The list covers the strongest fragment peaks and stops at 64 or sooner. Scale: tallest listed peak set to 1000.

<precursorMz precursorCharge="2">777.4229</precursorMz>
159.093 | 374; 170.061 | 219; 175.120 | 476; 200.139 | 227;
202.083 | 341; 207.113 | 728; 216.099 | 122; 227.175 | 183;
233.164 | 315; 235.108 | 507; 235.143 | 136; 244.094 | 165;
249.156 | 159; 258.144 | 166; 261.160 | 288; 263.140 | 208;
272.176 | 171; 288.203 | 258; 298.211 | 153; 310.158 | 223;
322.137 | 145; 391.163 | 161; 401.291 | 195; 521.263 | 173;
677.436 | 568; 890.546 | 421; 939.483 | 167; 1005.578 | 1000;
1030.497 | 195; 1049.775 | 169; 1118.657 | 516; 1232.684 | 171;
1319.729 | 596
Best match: YASNLDNVYLLIR (confidence 0.99)
Theoretical neutral mass: 1552.8249 Da
Error: +4.1 ppm
Explained intensity: 65%
Observed mass: 1552.831 Da
Residues whose order the peaks leave open: Y1-A2, N7-V8, Y9-L10
Peak assignments:
175.120 → y1+
202.083 → int(SN)
207.113 → a2+
227.175 → int(LL)
235.108 → b2+
235.143 → int(VY-CO)
263.140 → int(VY)
288.203 → y2+
322.137 → b3+
401.291 → y3+
677.436 → y5+
890.546 → y7+
1005.578 → y8+
1118.657 → y9+
1232.684 → y10+
1319.729 → y11+

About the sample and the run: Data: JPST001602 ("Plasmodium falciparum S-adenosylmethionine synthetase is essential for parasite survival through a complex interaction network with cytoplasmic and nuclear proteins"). The sample: organism: Plasmodium falciparum; strain: NF54; extract: streptavidin pull-down of biotinylated proteins; method: nanoLC-MS/MS Orbitrap Exploris 480 DDA positive mode. Digestion protease: trypsin. Precursors were fragmented using HCD.